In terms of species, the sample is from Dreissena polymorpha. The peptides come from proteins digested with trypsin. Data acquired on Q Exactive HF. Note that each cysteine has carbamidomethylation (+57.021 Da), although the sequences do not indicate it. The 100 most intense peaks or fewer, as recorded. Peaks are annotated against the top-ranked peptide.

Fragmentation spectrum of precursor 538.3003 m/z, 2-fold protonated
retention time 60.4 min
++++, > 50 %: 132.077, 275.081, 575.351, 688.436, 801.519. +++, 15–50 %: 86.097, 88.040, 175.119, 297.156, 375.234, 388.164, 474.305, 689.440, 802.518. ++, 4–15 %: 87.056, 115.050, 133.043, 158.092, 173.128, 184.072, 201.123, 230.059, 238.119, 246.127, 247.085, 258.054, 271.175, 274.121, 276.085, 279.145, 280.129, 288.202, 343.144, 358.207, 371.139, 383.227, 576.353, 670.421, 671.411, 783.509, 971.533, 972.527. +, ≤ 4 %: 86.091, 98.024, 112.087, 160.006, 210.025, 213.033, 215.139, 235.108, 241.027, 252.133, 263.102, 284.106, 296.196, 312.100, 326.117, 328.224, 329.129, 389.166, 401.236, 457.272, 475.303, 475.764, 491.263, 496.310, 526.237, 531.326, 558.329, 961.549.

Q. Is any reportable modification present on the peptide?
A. Modifications to report: none.

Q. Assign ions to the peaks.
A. 175.119 (y(1)+ +R), 288.202 (y(2)+ +I), 375.234 (y(3)+ +S), 474.305 (y(4)+ +V), 575.351 (y(5)+ +T), 688.436 (y(6)+ +L), 801.519 (y(7)+ +L), 961.549 (y(8)+ +C), 275.081 (b(2)+ +NC), 388.164 (b(3)+ +L), 158.092 (y(1)-NH3+), 271.175 (y(2)-NH3+), 358.207 (y(3)-NH3+), 457.272 (y(4)-NH3+), 558.329 (y(5)-NH3+), 670.421 (y(6)-H2O+), 671.411 (y(6)-NH3+), 783.509 (y(7)-H2O+), 258.054 (b(2)-NH3+), 371.139 (b(3)-NH3+), 87.056 (a(1)+), 247.085 (a(2)+), 173.128 (int(TV-CO)), 201.123 (int(TV)), 215.139 (int(LT)), 246.127 (int(CL-CO)), 274.121 (int(CL)), 328.224 (int(LLT)), 401.236 (int(LTVS)), 86.097 (L/I immonium), 112.087 (R-NH3 immonium), 133.043 (C(cam) immonium), 276.085 (b(2)+ isotope), 389.166 (b(3)+ isotope), 475.303 (y(4)+ isotope), 576.353 (y(5)+ isotope), 689.440 (y(6)+ isotope), 802.518 (y(7)+ isotope)

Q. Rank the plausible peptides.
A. NCLLTVSIR
Match confidence: very high, 99%
Next best: none

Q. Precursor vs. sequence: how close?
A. theoretical_mz=538.3001; error=+0.4 ppm.

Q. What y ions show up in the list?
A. y1, y2, y3, y4, y5, y6, y7 and y8.

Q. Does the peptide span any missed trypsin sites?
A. No.

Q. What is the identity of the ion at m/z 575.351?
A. m/z 575.351 is identified as y(5)+, representing the last 5 residues (TVSIR), charge 1+.